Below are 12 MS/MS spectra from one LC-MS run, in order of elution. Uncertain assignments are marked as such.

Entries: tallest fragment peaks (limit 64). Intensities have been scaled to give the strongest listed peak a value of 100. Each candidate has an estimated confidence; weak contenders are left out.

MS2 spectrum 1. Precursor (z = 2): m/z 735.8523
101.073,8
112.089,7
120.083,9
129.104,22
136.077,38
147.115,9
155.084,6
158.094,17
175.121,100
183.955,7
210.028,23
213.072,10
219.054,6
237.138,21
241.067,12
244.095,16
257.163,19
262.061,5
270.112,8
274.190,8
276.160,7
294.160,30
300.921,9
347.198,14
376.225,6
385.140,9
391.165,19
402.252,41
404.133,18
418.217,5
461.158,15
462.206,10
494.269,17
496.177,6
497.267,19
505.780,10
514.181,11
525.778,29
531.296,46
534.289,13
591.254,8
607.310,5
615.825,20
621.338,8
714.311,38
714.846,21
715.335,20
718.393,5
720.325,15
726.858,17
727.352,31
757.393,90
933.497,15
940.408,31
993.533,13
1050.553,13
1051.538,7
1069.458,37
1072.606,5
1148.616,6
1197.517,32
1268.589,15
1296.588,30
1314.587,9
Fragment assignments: 101.073 [imm. Q]; 112.089 [imm. R-NH3]; 136.077 [imm. Y]; 155.084 [int GP]; 158.094 [y1-NH3]; 175.121 [y1]; 213.072 [a2]; 241.067 [b2]; 257.163 [y2-NH3]; 274.190 [y2]; 402.252 [y3]; 404.133 [b3]; 461.158 [b4]; 497.267 [y8-NH3++]; 505.780 [y8++]; 525.778 [y9-NH3++]; 531.296 [y4]; 534.289 [y9++]; 607.310 [y10-NH3++]; 615.825 [y10++]; 714.311 [b6]; 757.393 [y6]; 940.408 [b8]; 993.533 [y8-NH3]; 1050.553 [y9-NH3]; 1069.458 [b9]; 1197.517 [b10]; 1268.589 [a11]; 1296.588 [b11]
Best match: C(pyrocam)PYGPRPEEQVR (confidence 0.75)

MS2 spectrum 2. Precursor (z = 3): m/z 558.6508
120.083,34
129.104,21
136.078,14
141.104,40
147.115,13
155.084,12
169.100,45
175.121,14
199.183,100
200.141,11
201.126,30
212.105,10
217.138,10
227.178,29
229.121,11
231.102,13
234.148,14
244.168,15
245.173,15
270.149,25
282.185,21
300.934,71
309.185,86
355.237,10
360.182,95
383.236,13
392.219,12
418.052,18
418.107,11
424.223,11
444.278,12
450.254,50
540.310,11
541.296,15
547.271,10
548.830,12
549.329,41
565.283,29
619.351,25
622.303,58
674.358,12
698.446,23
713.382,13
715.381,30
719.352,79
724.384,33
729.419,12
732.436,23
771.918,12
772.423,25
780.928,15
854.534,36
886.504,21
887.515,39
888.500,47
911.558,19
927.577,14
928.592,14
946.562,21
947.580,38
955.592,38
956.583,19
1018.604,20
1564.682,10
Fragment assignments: 120.083 [imm. F]; 175.121 [y1]; 199.183 [a2]; 227.178 [b2]; 360.182 [y6++]; 450.254 [y3]; 547.271 [y4-H2O]; 565.283 [y4]; 622.303 [y5]; 698.446 [b6]; 715.381 [y13-H2O++]; 719.352 [y6]; 724.384 [y13++]; 771.918 [y14-H2O++]; 772.423 [y14-NH3++]; 780.928 [y14++]; 854.534 [b8]; 955.592 [b9]
Best match: IIARPFVGTPGN(deam)FQR (confidence 0.98)
Modified residues: deamidation on N12 | Elemental formula: C77H120N22O20 | Precursor mass error: +15.3 ppm

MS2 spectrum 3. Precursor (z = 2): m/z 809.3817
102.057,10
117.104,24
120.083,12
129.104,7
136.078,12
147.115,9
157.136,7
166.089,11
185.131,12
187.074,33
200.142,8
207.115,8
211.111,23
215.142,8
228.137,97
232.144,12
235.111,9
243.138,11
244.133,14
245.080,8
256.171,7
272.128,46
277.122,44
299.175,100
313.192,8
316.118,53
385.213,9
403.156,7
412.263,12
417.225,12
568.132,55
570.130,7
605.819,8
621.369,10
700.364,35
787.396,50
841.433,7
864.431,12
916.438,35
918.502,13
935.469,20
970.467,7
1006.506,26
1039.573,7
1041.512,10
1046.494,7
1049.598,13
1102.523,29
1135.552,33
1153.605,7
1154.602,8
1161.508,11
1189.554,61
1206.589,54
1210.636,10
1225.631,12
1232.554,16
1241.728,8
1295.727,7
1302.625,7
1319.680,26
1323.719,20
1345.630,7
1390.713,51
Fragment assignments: 102.057 [imm. E]; 187.074 [b2]; 232.144 [y2]; 316.118 [b3]; 417.225 [y4]; 700.364 [y6]; 787.396 [y7]; 916.438 [y8]; 1102.523 [y9]; 1189.554 [y10]
Best match: ADEISWESPWGQGR (confidence 0.99)
Modified residues: none | Elemental formula: C71H100N20O24 | Precursor mass error: +16.6 ppm

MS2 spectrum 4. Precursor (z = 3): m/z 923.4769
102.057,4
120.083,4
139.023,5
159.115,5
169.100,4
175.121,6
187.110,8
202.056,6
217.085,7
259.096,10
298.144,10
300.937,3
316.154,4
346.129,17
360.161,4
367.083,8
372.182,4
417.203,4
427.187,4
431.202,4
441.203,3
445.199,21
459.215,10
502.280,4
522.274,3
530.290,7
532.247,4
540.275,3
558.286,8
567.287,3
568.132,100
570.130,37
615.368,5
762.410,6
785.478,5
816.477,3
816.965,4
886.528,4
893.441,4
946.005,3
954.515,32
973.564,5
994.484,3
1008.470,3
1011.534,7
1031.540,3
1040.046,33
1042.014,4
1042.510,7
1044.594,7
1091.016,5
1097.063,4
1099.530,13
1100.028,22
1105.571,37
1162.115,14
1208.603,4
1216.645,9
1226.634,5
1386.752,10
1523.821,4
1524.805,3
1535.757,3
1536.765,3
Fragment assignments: 102.057 [imm. E]; 159.115 [a2]; 169.100 [b2-H2O]; 175.121 [y1]; 187.110 [b2]; 217.085 [int SE]; 259.096 [int EE]; 298.144 [b3-H2O]; 316.154 [b3]; 346.129 [int SEE]; 372.182 [int EEI]; 417.203 [a4]; 427.187 [b4-H2O]; 431.202 [int EIMG]; 445.199 [b4]; 459.215 [int SEEI]; 502.280 [y4]; 522.274 [int PSSLH]; 530.290 [a5]; 540.275 [b5-H2O]; 558.286 [b5]; 615.368 [y5]; 762.410 [y15++]; 785.478 [y7]; 886.528 [y8]; 946.005 [y19-NH3++]; 954.515 [y19++]; 973.564 [y9]; 1011.534 [y20++]; 1031.540 [y21-NH3++]; 1040.046 [y21++]; 1044.594 [y10]; 1097.063 [y22-NH3++]; 1105.571 [y22++]; 1162.115 [y23++]; 1216.645 [y12]; 1226.634 [y24++]; 1386.752 [y14]; 1523.821 [y15]
Best match: VSEEIMGNPSSLHGLGDASTGLLQQAR as its M+1 isotope (confidence 0.99)
Modified residues: none | Elemental formula: C115H191N35O42S

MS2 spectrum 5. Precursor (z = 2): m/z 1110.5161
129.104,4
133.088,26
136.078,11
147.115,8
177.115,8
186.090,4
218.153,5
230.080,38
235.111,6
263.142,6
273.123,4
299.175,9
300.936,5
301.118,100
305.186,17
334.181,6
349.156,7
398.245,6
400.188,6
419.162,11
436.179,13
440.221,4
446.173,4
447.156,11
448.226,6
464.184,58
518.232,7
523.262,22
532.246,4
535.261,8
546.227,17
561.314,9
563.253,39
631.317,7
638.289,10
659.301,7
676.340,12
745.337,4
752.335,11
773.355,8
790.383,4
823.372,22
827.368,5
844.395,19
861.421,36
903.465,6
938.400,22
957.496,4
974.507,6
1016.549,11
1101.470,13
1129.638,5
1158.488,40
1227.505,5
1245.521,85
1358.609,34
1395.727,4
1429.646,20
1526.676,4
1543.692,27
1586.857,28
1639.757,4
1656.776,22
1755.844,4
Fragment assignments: 129.104 [y1-H2O]; 136.078 [imm. Y]; 147.115 [y1]; 186.090 [int NA]; 218.153 [y2]; 230.080 [b2]; 235.111 [int AY]; 263.142 [int YV]; 273.123 [a3]; 299.175 [int LNA]; 301.118 [b3]; 305.186 [y3]; 334.181 [int AYV]; 349.156 [int NAY]; 398.245 [int VLNA]; 446.173 [b4-H2O]; 447.156 [b4-NH3]; 448.226 [int NAYV]; 464.184 [b4]; 523.262 [y5]; 535.261 [a5]; 546.227 [b5-NH3]; 563.253 [b5]; 638.289 [y6]; 676.340 [b6]; 752.335 [y7]; 773.355 [b7-NH3]; 790.383 [b7]; 823.372 [y8]; 844.395 [b8-NH3]; 861.421 [b8]; 938.400 [y9]; 974.507 [b9]; 1101.470 [y10]; 1158.488 [y11]; 1227.505 [y12-H2O]; 1245.521 [y12]; 1358.609 [y13]; 1429.646 [y14]; 1526.676 [y15-NH3]; 1543.692 [y15]; 1639.757 [y16-NH3]; 1656.776 [y16]; 1755.844 [y17]
Best match: DNAYVLNAISGYDANDSMSAK as its M+1 isotope (confidence 0.99)
Modified residues: none | Elemental formula: C93H143N25O36S

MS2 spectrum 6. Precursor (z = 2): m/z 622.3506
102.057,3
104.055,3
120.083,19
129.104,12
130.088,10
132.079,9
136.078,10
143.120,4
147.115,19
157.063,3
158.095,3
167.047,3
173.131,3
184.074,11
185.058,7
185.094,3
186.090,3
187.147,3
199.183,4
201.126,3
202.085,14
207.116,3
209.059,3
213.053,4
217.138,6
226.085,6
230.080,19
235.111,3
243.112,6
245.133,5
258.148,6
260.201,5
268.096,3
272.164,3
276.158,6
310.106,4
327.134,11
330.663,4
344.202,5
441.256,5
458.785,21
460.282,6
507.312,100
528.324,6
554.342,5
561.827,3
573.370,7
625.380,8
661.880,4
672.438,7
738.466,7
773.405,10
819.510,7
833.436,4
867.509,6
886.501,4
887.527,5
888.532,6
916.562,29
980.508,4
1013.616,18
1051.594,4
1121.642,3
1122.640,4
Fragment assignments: 102.057 [imm. E]; 120.083 [imm. F]; 129.104 [y1-H2O]; 130.088 [y1-NH3]; 147.115 [y1]; 202.085 [a2]; 213.053 [b2-NH3]; 217.138 [int PF-CO]; 230.080 [b2]; 245.133 [int PF]; 258.148 [y2-H2O]; 276.158 [y2]; 310.106 [b3-NH3]; 327.134 [b3]; 344.202 [int PFV]; 441.256 [int PPFV]; 458.785 [y8++]; 460.282 [y4]; 507.312 [y9++]; 528.324 [int PFVIA]; 554.342 [int PPFVI]; 573.370 [y5]; 625.380 [int PPFVIA]; 672.438 [y6]; 819.510 [y7]; 916.562 [y8]; 1013.616 [y9]
Best match: NDPPFVIAIEK as its M+1 isotope (confidence 0.99)
Modified residues: none | Elemental formula: C58H91N13O17

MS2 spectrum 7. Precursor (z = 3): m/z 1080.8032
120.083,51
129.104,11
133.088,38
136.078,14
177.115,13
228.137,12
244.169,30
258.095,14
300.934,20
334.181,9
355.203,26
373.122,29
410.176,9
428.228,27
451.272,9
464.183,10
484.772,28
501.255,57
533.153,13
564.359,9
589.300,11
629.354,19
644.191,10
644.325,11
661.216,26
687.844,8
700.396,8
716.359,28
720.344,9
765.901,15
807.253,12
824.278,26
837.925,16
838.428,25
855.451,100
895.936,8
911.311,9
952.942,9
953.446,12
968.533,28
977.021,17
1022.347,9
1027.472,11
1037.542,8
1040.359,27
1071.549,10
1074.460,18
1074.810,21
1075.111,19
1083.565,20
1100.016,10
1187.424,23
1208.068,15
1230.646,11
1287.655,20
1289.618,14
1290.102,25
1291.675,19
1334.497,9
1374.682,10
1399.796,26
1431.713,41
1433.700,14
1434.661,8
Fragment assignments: 120.083 [imm. F]; 129.104 [y1-H2O]; 136.078 [imm. Y]; 244.169 [y2]; 258.095 [b2]; 355.203 [int PEK]; 373.122 [b3]; 410.176 [int FFD]; 428.228 [y7++]; 484.772 [y8++]; 501.255 [y4]; 533.153 [b4]; 629.354 [y5]; 644.191 [b5-NH3]; 644.325 [y11++]; 661.216 [b5]; 687.844 [y12++]; 716.359 [y13++]; 765.901 [y14++]; 807.253 [b6-NH3]; 824.278 [b6]; 837.925 [y16++]; 838.428 [y7-NH3]; 855.451 [y7]; 911.311 [b7]; 952.942 [y18++]; 953.446 [y18++ isotope]; 968.533 [y8]; 1022.347 [b8-H2O]; 1040.359 [b8]; 1074.460 [precursor-NH3+++]; 1083.565 [y9]; 1100.016 [y20++]; 1187.424 [b9]; 1208.068 [y22++]; 1230.646 [y10]; 1287.655 [y11]; 1334.497 [b10]; 1374.682 [y12]; 1431.713 [y13]
Best match: C(cam)PDC(cam)QYSEFFDDGSVGSGFDLPEKPC(cam)PK as its M+2 isotope (confidence 0.98)
Modified residues: carbamidomethylation on C1, carbamidomethylation on C4 and carbamidomethylation on C26 | Elemental formula: C140H200N34O49S3

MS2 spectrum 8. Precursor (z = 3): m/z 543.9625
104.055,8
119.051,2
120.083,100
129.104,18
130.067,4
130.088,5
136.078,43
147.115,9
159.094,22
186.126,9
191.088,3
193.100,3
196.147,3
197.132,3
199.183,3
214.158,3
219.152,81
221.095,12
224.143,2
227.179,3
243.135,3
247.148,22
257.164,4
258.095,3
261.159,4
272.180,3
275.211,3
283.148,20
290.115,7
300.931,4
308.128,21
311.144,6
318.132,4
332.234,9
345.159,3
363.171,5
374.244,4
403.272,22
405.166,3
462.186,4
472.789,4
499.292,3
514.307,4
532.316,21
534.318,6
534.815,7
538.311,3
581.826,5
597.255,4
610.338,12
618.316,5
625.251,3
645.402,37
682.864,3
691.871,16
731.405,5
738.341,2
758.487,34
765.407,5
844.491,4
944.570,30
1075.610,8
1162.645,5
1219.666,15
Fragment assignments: 104.055 [imm. M]; 120.083 [imm. F]; 129.104 [y1-H2O]; 130.088 [y1-NH3]; 136.078 [imm. Y]; 147.115 [y1]; 159.094 [imm. W]; 186.126 [int GK]; 193.100 [int YG-CO]; 199.183 [int LL-CO]; 219.152 [a2]; 221.095 [int YG]; 227.179 [int LL]; 243.135 [int LE]; 247.148 [b2]; 257.164 [int AGK]; 275.211 [y2]; 283.148 [int FY-CO]; 308.128 [int YGS]; 311.144 [int FY]; 318.132 [int MW]; 332.234 [y3]; 403.272 [y4]; 405.166 [int SMW]; 462.186 [int GSMW]; 472.789 [y8++]; 514.307 [y5-H2O]; 532.316 [y5]; 538.311 [y9++]; 581.826 [y10++]; 610.338 [y11++]; 645.402 [y6]; 682.864 [y12-H2O++]; 691.871 [y12++]; 758.487 [y7]; 765.407 [y13++]; 944.570 [y8]; 1075.610 [y9]; 1162.645 [y10]; 1219.666 [y11]
Best match: VFYGSMWLLEAGKK as its M+1 isotope (confidence 0.99)
Modified residues: none | Elemental formula: C78H117N17O19S

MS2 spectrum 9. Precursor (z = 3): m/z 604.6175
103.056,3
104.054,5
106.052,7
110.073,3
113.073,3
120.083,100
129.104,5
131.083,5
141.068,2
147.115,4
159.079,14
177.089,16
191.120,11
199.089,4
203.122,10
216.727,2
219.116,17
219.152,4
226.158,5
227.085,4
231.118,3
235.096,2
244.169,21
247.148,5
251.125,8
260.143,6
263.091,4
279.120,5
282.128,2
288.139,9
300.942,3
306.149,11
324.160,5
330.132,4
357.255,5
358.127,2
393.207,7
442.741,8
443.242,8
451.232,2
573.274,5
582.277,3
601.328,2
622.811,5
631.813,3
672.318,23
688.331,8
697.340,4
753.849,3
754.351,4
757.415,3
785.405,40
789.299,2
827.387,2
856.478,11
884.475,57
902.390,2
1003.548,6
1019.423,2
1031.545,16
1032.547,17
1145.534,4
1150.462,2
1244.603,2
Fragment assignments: -
Best match: no reliable match

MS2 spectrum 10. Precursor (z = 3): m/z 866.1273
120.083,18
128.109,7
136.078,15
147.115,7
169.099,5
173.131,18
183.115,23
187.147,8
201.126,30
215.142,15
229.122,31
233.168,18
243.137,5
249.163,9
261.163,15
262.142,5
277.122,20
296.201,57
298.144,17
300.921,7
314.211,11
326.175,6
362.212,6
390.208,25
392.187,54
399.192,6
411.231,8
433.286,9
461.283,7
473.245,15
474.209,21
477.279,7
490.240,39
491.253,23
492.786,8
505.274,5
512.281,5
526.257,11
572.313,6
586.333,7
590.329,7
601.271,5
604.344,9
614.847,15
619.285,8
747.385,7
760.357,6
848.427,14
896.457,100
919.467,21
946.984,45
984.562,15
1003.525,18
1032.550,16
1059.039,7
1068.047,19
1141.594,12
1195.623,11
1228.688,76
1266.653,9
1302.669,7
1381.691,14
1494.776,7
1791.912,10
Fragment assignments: 120.083 [imm. F]; 136.078 [imm. Y]; 147.115 [y1]; 169.099 [int PA]; 173.131 [a2]; 183.115 [b2-H2O]; 187.147 [int TL-CO]; 201.126 [b2]; 215.142 [int TL]; 229.122 [int ID]; 233.168 [int LF-CO]; 243.137 [int EL]; 261.163 [int LF]; 262.142 [y2]; 277.122 [int FE]; 296.201 [b3-H2O]; 298.144 [int PAE]; 314.211 [b3]; 362.212 [int TLF]; 390.208 [int LFE]; 399.192 [int TPAE]; 411.231 [int PAEI]; 433.286 [a4]; 461.283 [b4]; 490.240 [y4]; 491.253 [int TLFE]; 526.257 [int PAEID]; 572.313 [b5-H2O]; 590.329 [b5]; 601.271 [y5-H2O]; 619.285 [y5]; 747.385 [y6]; 848.427 [y7]; 896.457 [y16++]; 919.467 [y8]; 946.984 [y17++]; 1003.525 [y18++]; 1032.550 [y9]; 1059.039 [y19-H2O++]; 1068.047 [y19++]; 1141.594 [y20++]; 1195.623 [y10]; 1266.653 [y11]; 1381.691 [y12]; 1494.776 [y13]; 1791.912 [y16]
Best match: VTLFELTPAEIDAYIATKEPMDK as its M+1 isotope (confidence 0.99)
Modified residues: none | Elemental formula: C118H187N25O38S

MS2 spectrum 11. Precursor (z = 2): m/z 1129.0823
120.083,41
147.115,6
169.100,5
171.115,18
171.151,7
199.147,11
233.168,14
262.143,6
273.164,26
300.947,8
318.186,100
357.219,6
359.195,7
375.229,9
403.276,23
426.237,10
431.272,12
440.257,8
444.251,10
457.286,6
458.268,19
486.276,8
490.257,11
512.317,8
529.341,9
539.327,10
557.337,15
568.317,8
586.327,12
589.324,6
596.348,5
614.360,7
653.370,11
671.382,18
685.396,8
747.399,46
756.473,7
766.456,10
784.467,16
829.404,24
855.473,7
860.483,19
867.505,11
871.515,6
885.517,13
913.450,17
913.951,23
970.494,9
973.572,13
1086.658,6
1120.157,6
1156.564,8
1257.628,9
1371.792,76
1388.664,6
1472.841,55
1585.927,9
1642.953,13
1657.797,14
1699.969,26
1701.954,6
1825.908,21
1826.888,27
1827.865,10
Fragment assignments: 120.083 [imm. F]; 147.115 [y1]; 171.115 [b2]; 262.143 [y2]; 318.186 [b3]; 357.219 [y3-H2O]; 375.229 [y3]; 403.276 [a4]; 431.272 [b4]; 829.404 [y15++]; 855.473 [y7]; 913.450 [y17++]; 913.951 [y17++ isotope]; 970.494 [y8]; 1156.564 [y10]; 1257.628 [y11]; 1388.664 [y12]; 1657.797 [y15]; 1825.908 [y17]
Best match: VAFIPAPTAMTGEDFGYLLDK as its M+1 isotope (confidence 0.99)
Modified residues: none | Elemental formula: C105H158N22O31S

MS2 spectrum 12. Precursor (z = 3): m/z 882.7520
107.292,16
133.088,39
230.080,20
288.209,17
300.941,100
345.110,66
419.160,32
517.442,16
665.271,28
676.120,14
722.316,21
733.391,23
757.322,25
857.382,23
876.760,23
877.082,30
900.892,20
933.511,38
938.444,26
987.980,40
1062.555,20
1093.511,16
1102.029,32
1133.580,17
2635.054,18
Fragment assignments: 230.080 [b2]; 288.209 [y2]; 345.110 [b3]; 733.391 [y6]; 877.082 [precursor-NH3+++]; 933.511 [y8]; 938.444 [y16++]; 987.980 [y17++]; 1062.555 [y9]; 1093.511 [y19-NH3++]; 1102.029 [y19++]; 1133.580 [y10]
Best match: DNDVEVVYLEDLAAESLTSQELR with a calcium ion in place of two protons (+37.947 Da); the site is not settled (confidence 0.40)

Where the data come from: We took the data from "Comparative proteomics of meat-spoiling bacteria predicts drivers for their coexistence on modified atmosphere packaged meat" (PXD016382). Five meat-spoiling bacteria (Brochothrix thermosphacta and four lactic acid bacteria of the genera Carnobacterium and Leuconostoc) were grown in a meat simulation medium under constant aeration with air, 100% N2, 30% CO2/70% O2 or 30% CO2/70% N2. The study asks how oxygen and carbon dioxide reshape each species' proteome, using label-free quantitative proteomics of exponential-phase cells from triplicate cultures. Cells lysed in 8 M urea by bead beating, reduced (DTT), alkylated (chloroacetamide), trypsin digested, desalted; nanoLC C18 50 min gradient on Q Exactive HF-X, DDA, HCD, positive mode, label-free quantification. Sample details: material: bacterial cells; medium: meat simulation medium; time: exponential growth phase. Proteolysis was carried out with trypsin. Spectra were recorded on Q Exactive HF-X using HCD fragmentation.